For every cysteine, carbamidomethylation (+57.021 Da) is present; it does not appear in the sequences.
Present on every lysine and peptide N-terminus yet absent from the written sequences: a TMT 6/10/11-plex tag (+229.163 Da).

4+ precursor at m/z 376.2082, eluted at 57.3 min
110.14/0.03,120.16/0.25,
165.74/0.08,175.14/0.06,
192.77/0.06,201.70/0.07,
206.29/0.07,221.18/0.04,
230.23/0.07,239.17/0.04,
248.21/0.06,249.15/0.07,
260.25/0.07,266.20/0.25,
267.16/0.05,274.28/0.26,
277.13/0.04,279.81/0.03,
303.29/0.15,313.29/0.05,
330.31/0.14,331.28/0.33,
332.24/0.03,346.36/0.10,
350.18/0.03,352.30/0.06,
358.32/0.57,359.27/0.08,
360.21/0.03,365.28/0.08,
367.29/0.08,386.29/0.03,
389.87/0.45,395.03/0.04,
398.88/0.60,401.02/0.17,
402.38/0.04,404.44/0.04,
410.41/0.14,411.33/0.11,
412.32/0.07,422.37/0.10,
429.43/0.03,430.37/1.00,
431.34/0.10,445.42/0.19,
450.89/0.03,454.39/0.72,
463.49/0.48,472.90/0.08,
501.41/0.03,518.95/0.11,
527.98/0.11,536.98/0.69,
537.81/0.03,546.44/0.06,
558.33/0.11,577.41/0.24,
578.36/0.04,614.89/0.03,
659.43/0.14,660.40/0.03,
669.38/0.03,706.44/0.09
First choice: TVFEHTFHVR
Probability: 99%
Chemical formula: C67[13C]4H105N18[15N]O17
Mass error: -0.2 ppm
Matched intensity: 78%
Cleavages seen: 9 of 9
Peak annotations: 110.14: imm(H); 120.16: imm(F); 175.14: y1; 266.20: y6(3+); 274.28: y2; 303.29: a1; 330.31: y5(2+); 331.28: b1; 358.32: y8(3+); 389.87: y6-H2O(2+); 398.88: y6(2+); 402.38: a2; 410.41: b8(3+); 411.33: y3; 422.37: b5(2+); 430.37: b2; 431.34: b2 M+1; 454.39: y7-H2O(2+); 463.49: y7(2+); 472.90: b6(2+); 527.98: y8-H2O(2+); 536.98: y8(2+); 546.44: b7(2+); 558.33: y4; 577.41: b3; 578.36: b3 M+1; 614.89: b8(2+); 659.43: y5; 660.40: y5 M+1; 706.44: b4

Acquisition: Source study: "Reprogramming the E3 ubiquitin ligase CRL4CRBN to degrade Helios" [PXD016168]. Organism: Homo sapiens. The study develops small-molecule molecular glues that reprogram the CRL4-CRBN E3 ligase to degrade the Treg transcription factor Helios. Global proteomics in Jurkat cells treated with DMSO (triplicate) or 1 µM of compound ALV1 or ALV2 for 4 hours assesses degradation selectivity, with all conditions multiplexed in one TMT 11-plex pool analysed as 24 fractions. Sample conditions: run type: fraction series; strain: Jurkat; material: cells; health: T-cell acute lymphoblastic leukemia cell line; time: 4 hours; tmt channels: vehicle (DMSO) x3, ALV1 1 µM, ALV2 1 µM; fraction: 14. Protease used: trypsin. These are CID spectra acquired on Orbitrap Fusion Lumos. Fragments were measured at unit resolution, so match them within 0.5 m/z.